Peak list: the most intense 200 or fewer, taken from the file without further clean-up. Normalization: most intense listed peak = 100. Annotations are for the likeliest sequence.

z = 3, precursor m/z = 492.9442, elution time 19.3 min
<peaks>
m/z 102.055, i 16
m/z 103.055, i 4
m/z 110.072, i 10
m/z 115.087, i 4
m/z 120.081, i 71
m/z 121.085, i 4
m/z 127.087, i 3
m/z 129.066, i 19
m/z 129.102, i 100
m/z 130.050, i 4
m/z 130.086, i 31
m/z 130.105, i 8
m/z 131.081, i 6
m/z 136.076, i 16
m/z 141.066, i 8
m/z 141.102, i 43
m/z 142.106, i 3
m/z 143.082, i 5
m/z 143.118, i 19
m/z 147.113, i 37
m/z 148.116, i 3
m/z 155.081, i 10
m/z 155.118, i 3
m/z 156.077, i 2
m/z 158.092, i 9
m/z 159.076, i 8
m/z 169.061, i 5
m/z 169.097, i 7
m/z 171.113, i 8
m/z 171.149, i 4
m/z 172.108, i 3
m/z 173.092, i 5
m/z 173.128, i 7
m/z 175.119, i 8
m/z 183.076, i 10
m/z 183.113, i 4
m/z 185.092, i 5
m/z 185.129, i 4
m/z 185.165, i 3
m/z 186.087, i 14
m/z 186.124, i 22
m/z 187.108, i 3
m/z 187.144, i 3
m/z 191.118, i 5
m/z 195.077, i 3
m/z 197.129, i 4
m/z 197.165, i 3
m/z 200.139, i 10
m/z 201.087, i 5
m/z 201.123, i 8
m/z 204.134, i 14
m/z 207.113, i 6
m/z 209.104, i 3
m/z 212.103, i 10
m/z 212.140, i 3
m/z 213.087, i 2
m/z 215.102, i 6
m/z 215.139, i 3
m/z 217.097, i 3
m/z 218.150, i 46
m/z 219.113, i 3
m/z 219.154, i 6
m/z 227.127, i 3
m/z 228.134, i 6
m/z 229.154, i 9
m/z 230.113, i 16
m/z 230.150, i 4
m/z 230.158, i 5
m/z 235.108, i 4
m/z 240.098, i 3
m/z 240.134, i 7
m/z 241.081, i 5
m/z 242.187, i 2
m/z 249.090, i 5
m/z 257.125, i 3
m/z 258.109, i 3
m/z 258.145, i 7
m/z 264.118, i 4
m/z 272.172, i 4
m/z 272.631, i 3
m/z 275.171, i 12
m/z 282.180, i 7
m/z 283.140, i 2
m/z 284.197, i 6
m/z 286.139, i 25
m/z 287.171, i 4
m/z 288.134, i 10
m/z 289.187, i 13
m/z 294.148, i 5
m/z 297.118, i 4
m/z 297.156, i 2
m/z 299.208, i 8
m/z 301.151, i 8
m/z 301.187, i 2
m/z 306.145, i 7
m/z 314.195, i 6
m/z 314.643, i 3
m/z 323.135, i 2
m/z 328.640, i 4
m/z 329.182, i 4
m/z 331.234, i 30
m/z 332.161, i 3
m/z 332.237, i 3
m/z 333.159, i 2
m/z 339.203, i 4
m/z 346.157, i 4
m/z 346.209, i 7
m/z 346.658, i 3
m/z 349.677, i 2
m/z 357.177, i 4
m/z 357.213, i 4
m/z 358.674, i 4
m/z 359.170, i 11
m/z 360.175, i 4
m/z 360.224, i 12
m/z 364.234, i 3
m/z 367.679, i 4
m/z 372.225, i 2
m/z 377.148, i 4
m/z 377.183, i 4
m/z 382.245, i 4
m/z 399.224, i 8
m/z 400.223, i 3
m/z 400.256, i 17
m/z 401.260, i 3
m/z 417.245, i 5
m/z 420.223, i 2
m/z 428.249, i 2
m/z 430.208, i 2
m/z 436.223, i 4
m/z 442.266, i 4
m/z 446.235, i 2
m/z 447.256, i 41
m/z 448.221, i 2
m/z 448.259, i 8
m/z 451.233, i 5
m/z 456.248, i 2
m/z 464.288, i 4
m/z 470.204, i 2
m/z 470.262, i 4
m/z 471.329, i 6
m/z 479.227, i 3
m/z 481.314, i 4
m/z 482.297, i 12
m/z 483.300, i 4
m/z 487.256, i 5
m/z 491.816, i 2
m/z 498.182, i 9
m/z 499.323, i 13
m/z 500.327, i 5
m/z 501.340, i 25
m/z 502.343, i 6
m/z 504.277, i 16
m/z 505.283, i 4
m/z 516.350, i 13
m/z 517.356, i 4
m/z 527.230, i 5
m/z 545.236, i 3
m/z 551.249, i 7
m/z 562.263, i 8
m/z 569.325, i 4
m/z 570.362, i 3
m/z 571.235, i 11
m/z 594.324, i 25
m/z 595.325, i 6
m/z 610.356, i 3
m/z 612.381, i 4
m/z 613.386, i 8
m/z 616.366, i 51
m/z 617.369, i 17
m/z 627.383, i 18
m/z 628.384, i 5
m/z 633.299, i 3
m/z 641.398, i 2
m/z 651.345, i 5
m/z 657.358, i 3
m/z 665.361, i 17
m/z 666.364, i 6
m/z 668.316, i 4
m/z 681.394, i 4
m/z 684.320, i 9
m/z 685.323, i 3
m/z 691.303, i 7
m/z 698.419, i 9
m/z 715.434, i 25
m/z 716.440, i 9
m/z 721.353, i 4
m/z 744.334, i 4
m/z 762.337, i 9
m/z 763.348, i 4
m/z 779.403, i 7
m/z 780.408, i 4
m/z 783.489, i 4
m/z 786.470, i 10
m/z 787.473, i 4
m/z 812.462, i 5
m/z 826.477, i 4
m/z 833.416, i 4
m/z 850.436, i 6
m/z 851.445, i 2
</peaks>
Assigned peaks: 129.102 y1-H2O; 120.081 imm F; 218.150 y2; 141.102 b2-H2O^2+; 447.256 y5; 147.113 y1; 130.086 y1-NH3; 594.324 y6; 186.124 b1; 627.383 b5; 400.256 b3; 665.361 y7; 230.113 SAA internal; 499.323 b4; 289.187 y3; 360.224 y4; 482.297 b4-NH3; 200.139 y2-H2O; 212.103 SAA-H2O internal; 288.134 AFS-H2O internal; 698.419 b6; 301.151 SAAA internal; 201.123 y2-NH3; 130.105 y1-H2O iso1; 448.259 y5 iso1; 299.208 b2; 779.403 y8; 282.180 b2-NH3; 306.145 AFS internal; 219.154 y2 iso1; 471.329 a4; 595.325 y6 iso1; 666.364 y7 iso1; 850.436 y9; 314.195 b5^2+; 500.327 b4 iso1; 628.384 b5 iso1; 812.462 b7; 483.300 b4-NH3 iso1; 481.314 b4-H2O; 442.266 LTVQ internal; 329.182 TVQ internal; 377.183 AFSA internal; 780.408 y8 iso1; 382.245 b3-H2O; 681.394 b6-NH3; 833.416 y9-NH3; 121.085 imm F iso1; 148.116 y1 iso1; 610.356 b5-NH3; 401.260 b3 iso1; 257.125 ANA internal; 851.445 y9 iso1
Suggested sequence: [Carbamidomethyl]-KLTVQANAFSAAAK
Conf.: more likely than not
Alternative assignments: K[Carbamidomethyl]LTVQANAFSAAAK, less likely
These differ only in where the modification sits.
Protein: Large ribosomal subunit protein uL15 (rplO, C7GCY5)
Location: 120-133
Protein's organism: Roseburia intestinalis
Neutral mass: 1475.811 Da

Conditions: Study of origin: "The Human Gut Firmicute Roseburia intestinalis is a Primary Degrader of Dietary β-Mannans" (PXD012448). Sample: Roseburia intestinalis L1-82. Experimental condition: strain: L1-82; genome: PRJNA30005; medium: YCFA with 0.5% glucose; time: mid-exponential phase. Proteins were subjected to digestion with trypsin. Run on Q Exactive, fragmented with HCD.